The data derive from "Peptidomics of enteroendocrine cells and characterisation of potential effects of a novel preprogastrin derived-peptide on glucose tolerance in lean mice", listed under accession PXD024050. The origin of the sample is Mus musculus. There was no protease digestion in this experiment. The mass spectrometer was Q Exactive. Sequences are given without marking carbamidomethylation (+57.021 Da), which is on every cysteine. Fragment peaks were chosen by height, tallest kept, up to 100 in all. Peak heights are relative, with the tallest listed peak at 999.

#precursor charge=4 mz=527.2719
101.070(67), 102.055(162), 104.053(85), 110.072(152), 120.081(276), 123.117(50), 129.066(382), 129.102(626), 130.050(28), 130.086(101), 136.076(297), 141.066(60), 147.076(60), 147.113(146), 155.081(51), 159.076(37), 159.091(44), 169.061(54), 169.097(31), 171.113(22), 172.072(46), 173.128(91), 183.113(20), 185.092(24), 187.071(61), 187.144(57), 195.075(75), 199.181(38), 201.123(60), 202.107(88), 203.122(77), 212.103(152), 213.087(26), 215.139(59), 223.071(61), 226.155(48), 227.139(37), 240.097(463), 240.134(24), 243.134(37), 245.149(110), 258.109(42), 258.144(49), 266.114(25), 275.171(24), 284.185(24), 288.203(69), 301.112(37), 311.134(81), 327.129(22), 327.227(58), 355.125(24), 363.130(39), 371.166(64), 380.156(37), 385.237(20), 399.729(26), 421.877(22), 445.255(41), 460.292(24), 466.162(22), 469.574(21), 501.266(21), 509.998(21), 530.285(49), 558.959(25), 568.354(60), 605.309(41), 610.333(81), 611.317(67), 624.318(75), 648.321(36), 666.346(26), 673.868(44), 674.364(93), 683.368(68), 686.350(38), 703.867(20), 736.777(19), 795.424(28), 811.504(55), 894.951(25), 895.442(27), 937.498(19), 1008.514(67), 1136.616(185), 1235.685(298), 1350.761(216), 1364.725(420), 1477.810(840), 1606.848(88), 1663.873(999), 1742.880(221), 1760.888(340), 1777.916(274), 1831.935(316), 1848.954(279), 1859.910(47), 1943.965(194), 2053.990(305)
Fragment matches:
y1 +K 147.113
y2 +Q 275.171
y4 +WY 624.318
y6 +RD 895.442
y7 +I 1008.514
y8 +K 1136.616
y9 +V 1235.685
y10 +E 1364.725
y11 +L 1477.810
y12 +E 1606.848
y13 +G 1663.873
y14 +N 1777.916
y15 +A 1848.954
b2 +EQ 258.109
y1-18 129.102
y1-17 130.086
y2-17 258.144
y10-18(2+) 673.868
y12-17(2+) 795.424
y14-17 1760.888
y15-17 1831.935
b2-18 240.097
b3-18 311.134
a1 102.055
int. GE-28 159.076
int. GE-18 169.061
int. NG 172.072
int. GE 187.071
int. EL-28 215.139
int. EL 243.134
int. NGE 301.112
int. QANG 371.166
imm(Q) 101.070
imm(Y) 136.076
imm(W) 159.091
Match: EQANGELEVKIRDWYQK, 99%
Error: +2.1 ppm
Explained intensity: 61%
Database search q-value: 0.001
Taxon: Mus musculus
Measured neutral mass: 2105.058 Da